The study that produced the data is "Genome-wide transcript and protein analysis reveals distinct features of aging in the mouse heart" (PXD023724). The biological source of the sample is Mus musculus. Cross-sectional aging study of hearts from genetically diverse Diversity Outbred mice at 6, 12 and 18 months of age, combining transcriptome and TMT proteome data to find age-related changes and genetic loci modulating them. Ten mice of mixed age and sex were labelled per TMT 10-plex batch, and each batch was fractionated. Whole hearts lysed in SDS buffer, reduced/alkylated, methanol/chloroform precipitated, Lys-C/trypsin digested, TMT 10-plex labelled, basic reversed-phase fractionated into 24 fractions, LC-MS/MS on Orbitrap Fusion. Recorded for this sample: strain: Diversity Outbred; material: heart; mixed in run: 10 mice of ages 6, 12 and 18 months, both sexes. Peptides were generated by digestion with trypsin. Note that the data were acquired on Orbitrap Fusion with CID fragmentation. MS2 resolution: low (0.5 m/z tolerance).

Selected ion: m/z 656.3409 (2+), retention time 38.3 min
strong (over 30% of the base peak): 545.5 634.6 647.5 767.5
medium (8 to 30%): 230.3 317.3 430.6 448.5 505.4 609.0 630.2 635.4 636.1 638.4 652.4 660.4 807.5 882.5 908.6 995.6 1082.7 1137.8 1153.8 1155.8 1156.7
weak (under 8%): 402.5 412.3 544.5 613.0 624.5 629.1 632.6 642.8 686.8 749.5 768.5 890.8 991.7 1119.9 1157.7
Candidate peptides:
  (+229.16)-SLN(+0.98)DFTTQR, very high
PTMs: a TMT 6/10/11-plex tag on the N-terminus and deamidation on N3; Formula: C53[13C]4H91N14[15N]O20; Theoretical neutral mass: 1310.6669 Da; Mass error: +0.2 ppm; Intensity explained: 65%; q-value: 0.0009; Protein: Myosin-6 (Myh6, Q02566); Protein positions: 1271-1279; Taxon: Mus musculus; Neutral mass: 1310.667 Da
Peak labels:
- y4+, 505.4
- y5+, 652.4
- y6+, 767.5
- y7+, 882.5
- y8+, 995.6
- b1+, 317.3
- b2+, 430.6
- b3+, 545.5
- b4+, 660.4
- b5+, 807.5
- b6+, 908.6
- b8+, 1137.8
- y6-H2O+, 749.5
- b2-H2O+, 412.3
- b7-H2O+, 991.7
- a2+, 402.5
- a4+, 632.6
- precursor-H2O++, 647.5
- y6+ isotope, 768.5